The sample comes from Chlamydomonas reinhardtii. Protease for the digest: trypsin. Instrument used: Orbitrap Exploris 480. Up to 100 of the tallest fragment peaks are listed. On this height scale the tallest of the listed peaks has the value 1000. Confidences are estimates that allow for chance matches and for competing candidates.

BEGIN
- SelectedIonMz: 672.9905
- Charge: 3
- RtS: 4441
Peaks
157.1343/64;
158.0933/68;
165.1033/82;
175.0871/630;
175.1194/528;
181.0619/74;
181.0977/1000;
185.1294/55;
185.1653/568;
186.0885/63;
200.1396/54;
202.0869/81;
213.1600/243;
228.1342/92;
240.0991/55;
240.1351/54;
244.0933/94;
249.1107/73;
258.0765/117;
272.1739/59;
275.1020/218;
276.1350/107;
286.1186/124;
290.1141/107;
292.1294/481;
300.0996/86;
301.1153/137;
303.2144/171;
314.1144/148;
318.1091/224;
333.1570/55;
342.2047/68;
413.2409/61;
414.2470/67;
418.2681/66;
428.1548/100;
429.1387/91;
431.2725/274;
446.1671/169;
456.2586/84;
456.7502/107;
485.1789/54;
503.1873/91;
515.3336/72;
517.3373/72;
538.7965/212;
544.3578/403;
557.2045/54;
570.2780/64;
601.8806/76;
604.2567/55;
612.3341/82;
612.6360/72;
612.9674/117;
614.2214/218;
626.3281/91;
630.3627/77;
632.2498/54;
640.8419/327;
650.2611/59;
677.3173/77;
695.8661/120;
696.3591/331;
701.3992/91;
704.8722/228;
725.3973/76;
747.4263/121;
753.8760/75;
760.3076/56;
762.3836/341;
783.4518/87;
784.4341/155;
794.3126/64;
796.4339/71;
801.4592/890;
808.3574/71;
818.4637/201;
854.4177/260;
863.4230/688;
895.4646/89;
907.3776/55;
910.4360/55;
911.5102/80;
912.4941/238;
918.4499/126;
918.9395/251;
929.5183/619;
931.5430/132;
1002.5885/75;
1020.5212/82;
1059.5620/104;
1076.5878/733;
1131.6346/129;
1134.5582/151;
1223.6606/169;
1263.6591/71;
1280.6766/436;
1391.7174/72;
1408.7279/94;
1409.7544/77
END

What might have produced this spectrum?
YQW[Oxidation]DQGFFQQEIQKR [0.90]

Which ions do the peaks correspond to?
801.4592 y6
1076.5878 y8
863.4230 y13++
929.5183 y7
175.1194 y1
292.1294 b2
1280.6766 y10
544.3578 y4
762.3836 y12++
696.3591 y11-NH3++
640.8419 y10++
431.2725 y3
854.4177 y13-H2O++
918.9395 y14-NH3++
912.4941 y7-NH3
704.8722 y11++
318.1091 int(W[Oxidation]D)
275.1020 b2-NH3
538.7965 y8++
303.2144 y2
446.1671 int(QW[Oxidation]D)
1223.6606 y9
784.4341 y6-NH3
301.1153 int(DQG)
918.4499 y14-H2O++
695.8661 y11-H2O++
276.1350 int(FQ)
456.7502 y7-NH3++
290.1141 int(W[Oxidation]D-CO)
1059.5620 y8-NH3
244.0933 int(DQ)
1408.7279 y11
503.1873 int(W[Oxidation]DQG)
783.4518 y6-H2O
456.2586 y7-H2O++
612.3341 y9++
911.5102 y7-H2O
753.8760 y12-NH3++
1391.7174 y11-NH3
1263.6591 y10-NH3
158.0933 y1-NH3
414.2470 y3-NH3
794.3126 b6
186.0885 int(QG)
333.1570 int(QGF)

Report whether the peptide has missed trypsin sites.
1 found, after K14.